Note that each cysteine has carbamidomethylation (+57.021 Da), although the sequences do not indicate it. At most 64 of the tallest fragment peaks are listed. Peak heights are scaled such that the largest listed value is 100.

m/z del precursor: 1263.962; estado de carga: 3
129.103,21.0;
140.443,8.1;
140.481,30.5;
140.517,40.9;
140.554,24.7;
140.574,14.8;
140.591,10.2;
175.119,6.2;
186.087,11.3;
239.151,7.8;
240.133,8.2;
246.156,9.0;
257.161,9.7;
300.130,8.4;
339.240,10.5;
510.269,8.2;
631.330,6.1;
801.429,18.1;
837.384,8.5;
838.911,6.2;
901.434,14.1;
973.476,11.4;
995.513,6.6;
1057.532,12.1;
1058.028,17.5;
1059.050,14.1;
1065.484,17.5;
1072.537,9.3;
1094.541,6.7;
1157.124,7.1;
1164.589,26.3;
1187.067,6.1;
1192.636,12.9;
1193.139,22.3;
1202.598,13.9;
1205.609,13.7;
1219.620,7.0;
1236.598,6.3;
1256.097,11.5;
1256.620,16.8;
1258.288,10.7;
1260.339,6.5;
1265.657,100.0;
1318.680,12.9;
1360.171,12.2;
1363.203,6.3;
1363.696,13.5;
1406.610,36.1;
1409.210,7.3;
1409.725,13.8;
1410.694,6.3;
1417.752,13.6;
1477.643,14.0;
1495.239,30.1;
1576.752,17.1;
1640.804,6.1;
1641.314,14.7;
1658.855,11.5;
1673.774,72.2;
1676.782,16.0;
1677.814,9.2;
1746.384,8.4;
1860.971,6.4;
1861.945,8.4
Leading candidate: GQNPIKYGDVFVVSGDLAQKPVAPEDAAMMQSAEAR
Confidence in the match: 99%
Could also be: none found
Modifications: none | Monoisotopic mass: 3788.8502 Da | Explained intensity: 54% | Precursor neutral mass: 3788.864 Da
Peak annotations:
- y1, 175.119
- y2, 246.156
- y10, 1065.484
- y13, 1406.610
- y14, 1477.643
- y16, 1673.774
- y16 2+, 837.384
- y17 2+, 901.434
- y20 2+, 1057.532
- y23 2+, 1187.067
- y24 2+, 1236.598
- y27 2+, 1409.210
- y29 2+, 1495.239
- y30 2+, 1576.752
- y31 2+, 1640.804
- b2, 186.087
- b3, 300.130
- b5, 510.269
- b7, 801.429
- b9, 973.476
- b10, 1072.537
- b11, 1219.620
- b12, 1318.680
- b13, 1417.752
- b16 2+, 838.911
- b18, 1860.971
- b20 2+, 1059.050
- b22 2+, 1157.124
- b23 2+, 1192.636
- b26 2+, 1363.203
- b11-NH3, 1202.598
- p-NH3 3+, 1258.288
- internal-QK, 257.161
- internal-PIK, 339.240
- y20 2+ M+1, 1058.028
- b23 2+ M+1, 1193.139
- b26 2+ M+1, 1363.696
- y31 2+ M+1, 1641.314

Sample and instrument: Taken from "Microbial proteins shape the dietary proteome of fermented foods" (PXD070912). Experimental condition: material: tempeh; extract: SDS lysate, S-Trap tryptic peptides. Proteolysis was carried out with trypsin. Fragmentation was carried out by HCD, with Orbitrap Exploris 480 as the instrument.